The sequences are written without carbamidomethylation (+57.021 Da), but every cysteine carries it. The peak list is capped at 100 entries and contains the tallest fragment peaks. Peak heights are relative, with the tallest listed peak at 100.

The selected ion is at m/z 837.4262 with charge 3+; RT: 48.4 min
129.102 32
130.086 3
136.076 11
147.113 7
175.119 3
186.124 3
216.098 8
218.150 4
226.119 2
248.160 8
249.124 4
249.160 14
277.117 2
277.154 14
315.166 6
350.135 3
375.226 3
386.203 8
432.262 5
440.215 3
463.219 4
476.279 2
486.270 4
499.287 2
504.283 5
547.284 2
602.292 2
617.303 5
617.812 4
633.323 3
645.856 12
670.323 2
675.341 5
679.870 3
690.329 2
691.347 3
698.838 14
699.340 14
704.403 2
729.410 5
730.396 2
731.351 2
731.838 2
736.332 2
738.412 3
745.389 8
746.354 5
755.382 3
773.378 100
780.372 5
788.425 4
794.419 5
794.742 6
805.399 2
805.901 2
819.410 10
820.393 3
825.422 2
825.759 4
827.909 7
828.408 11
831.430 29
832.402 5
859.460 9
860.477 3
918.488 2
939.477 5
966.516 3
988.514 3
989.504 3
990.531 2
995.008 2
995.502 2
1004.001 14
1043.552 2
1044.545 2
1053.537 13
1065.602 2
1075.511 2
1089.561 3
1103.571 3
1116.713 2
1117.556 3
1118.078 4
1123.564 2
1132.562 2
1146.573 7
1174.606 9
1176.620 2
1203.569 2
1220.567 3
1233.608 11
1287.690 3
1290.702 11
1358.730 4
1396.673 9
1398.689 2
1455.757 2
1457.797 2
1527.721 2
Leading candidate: EFKVECNQGKPQVNYKEAITK
Confidence in the match: 99%
Not ruled out: none
PTMs: only the fixed ones; Theoretical neutral mass: 2509.2635 Da; Error: -2.7 ppm; Bond coverage: 12 of 20; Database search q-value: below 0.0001; Neutral mass: 2509.257 Da; Order taken from the database: E1-F2, N7-Q8, G9-K10, P11-Q12, N14-A18
Annotation: 129.10 is y1-H2O+ | 130.09 is y1-NH3+ | 136.08 is Y immonium | 147.11 is y1+ | 248.16 is y2+ | 249.12 is a2+ | 277.12 is b2+ | 486.27 is b4-H2O+ | 504.28 is b4+ | 602.29 is PQVNY internal | 633.32 is b5+ | 645.86 is y11++ | 729.41 is y13-H2O++ | 738.41 is y13++ | 745.39 is y19+++ | 831.43 is precursor-H2O+++ | 859.46 is y15++ | 939.48 is y16++ | 966.52 is y8+ | 1004.00 is y17++ | 1053.54 is y18++ | 1065.60 is y9+ | 1075.51 is b18++ | 1176.62 is y10-NH3+ | 1220.57 is b10+ | 1290.70 is y11+ | 1457.80 is y13-H2O+ | 1527.72 is b13-NH3+

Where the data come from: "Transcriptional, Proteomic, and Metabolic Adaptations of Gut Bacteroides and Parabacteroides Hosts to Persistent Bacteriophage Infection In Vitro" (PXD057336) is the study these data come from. The protein sample was treated with trypsin for digestion. The fragmentation method was HCD, and the measurements were made on Orbitrap Exploris 480.